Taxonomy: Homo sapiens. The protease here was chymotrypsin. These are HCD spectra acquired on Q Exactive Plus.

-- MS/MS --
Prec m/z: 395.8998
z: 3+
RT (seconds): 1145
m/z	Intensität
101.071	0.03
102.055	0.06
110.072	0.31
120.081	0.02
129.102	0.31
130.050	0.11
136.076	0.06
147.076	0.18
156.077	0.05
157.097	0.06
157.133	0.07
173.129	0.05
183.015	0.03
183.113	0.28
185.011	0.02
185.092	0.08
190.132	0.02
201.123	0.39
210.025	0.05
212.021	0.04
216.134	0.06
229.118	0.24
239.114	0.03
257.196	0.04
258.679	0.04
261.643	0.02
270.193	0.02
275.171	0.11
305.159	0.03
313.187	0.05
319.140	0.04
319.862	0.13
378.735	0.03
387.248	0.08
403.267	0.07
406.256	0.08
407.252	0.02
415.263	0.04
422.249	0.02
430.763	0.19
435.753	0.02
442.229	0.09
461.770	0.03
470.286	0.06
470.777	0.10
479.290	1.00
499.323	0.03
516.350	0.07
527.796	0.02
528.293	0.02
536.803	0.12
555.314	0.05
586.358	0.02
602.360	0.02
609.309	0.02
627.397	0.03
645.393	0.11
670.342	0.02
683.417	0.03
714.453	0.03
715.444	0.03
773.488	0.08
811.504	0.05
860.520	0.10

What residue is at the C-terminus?
Glutamine [Q].

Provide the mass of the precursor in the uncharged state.
Mass (neutral) 1184.678 Da, computed as (m/z − 1.00728) × 3.

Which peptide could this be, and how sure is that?
LDPSKEIKKQ, 99%

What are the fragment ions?
* 101.071 = immonium Q
* 102.055 = immonium E
* 130.050 = y1-NH3
* 147.076 = y1
* 157.097 = internal PS-CO
* 185.092 = internal PS
* 201.123 = a2
* 216.134 = internal SK
* 229.118 = b2
* 257.196 = internal KK
* 258.679 = y4++
* 275.171 = y2
* 313.187 = internal PSK
* 319.862 = y8+++
* 378.735 = y6-NH3++
* 387.248 = y6++
* 403.267 = y3
* 422.249 = y7-NH3++
* 430.763 = y7++
* 442.229 = internal PSKE
* 470.286 = y8-H2O++
* 470.777 = y8-NH3++
* 479.290 = y8++
* 499.323 = y4-NH3
* 516.350 = y4
* 527.796 = y9-H2O++
* 528.293 = y9-NH3++
* 536.803 = y9++
* 555.314 = internal PSKEI
* 645.393 = y5
* 670.342 = b6
* 773.488 = y6
* 860.520 = y7